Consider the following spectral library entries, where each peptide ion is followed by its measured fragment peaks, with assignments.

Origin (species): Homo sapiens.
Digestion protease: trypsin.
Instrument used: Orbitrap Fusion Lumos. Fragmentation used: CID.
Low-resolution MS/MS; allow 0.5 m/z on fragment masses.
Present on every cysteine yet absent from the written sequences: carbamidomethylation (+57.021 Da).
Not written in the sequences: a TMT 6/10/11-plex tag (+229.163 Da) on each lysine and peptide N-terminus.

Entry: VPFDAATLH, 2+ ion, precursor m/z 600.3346
230.10	14	?
251.11	4	y2-H2O
269.13	10	y2
301.25	8	a1
329.25	24	b1
370.23	8	y3
380.23	11	?
415.76	9	?
448.13	4	?
457.24	32	?
466.24	11	?
499.89	5	?
512.21	35	y5
513.79	11	?
569.33	9	?
573.41	6	b3
577.36	8	?
578.42	8	?
579.09	5	?
579.77	5	?
582.22	11	?
583.08	4	?
584.19	4	?
585.24	6	?
586.01	3	?
588.62	4	?
591.29	50	p-H2O 2+
592.05	5	?
688.34	52	b4
689.38	7	b4 isotope
759.50	13	b5
830.47	19	b6
871.52	36	y8
887.38	3	?
913.53	22	b7-H2O
931.59	45	b7
1000.63	5	?
1026.56	33	b8-H2O
1027.71	6	b8-H2O isotope
1044.74	100	b8
Estimated confidence: high, 99%